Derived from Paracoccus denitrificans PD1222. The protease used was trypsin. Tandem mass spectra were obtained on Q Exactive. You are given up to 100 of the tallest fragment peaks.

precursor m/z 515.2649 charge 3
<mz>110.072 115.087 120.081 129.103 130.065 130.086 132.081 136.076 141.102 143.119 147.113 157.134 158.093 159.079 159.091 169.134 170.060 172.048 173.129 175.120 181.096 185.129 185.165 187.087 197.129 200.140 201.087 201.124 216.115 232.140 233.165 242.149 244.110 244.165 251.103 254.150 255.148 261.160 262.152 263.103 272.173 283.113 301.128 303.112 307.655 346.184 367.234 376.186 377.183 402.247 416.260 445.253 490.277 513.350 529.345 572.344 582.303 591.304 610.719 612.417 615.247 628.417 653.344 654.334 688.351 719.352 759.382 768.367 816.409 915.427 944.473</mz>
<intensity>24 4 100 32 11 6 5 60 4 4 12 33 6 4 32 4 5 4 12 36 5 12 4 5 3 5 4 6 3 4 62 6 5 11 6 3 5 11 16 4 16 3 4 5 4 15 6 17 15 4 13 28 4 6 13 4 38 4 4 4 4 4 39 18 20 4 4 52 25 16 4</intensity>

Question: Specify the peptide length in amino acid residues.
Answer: Length: 15 residues.

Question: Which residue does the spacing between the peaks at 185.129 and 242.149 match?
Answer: The gap comes to 57.020. The residue that fits is glycine (G), residue mass 57.021.

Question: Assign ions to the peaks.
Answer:
m/z 175.120: y1 +R
m/z 232.140: y2 +G
m/z 346.184: y3 +N
m/z 445.253: y4 +V
m/z 688.351: y6 +GW
m/z 759.382: y7 +A
m/z 816.409: y8 +G
m/z 944.473: y9 +Q
m/z 185.129: b2 +AL
m/z 242.149: b3 +G
m/z 158.093: y1-NH3
m/z 307.655: y5-NH3²⁺
m/z 582.303: b6-H2O
m/z 768.367: b8-NH3
m/z 157.134: a2
m/z 303.112: GMN internal
m/z 159.091: imm W

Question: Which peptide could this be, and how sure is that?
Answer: ALGMNIQGAGWVNGR
Match confidence: 0.99
Other contenders: n/a

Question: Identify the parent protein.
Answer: Glutathione-dependent peroxiredoxin (Pden_2325, A1B4H2), residues 117 to 131.

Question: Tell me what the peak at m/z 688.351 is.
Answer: Assignment for m/z 688.351: y6, i.e. the last 6 residues (GWVNGR), charge 1+.

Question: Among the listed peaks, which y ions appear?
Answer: y1, y2, y3, y4, y6, y7, y8 and y9.